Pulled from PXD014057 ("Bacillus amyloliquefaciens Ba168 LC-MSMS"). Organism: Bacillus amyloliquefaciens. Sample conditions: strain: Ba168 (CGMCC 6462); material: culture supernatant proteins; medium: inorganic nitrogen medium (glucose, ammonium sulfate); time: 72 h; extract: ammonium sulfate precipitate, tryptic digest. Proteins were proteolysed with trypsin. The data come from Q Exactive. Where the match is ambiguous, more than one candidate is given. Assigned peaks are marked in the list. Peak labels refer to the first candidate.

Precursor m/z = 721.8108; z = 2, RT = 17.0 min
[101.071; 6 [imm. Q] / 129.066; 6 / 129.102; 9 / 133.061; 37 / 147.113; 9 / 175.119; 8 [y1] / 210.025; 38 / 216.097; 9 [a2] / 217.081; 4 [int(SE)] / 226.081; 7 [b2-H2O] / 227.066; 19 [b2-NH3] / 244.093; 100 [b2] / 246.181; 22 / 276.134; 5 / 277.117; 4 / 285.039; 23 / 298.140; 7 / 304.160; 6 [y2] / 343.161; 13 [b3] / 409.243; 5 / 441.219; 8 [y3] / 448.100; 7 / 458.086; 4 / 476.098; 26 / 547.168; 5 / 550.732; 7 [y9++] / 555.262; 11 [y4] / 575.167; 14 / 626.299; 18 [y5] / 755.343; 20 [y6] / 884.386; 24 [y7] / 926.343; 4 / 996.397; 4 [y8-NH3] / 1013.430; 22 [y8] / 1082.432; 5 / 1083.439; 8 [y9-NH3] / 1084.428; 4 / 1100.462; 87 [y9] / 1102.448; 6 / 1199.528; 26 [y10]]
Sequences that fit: {"DQVSEEEANHER": "confident"}
Modifications: none
Formula: C56H87N19O26
Precursor error: +0.1 ppm
Intensity explained: 63%
Species: Bacillus amyloliquefaciens
Neutral mass: 1441.607 Da
Order taken from the database: D1-Q2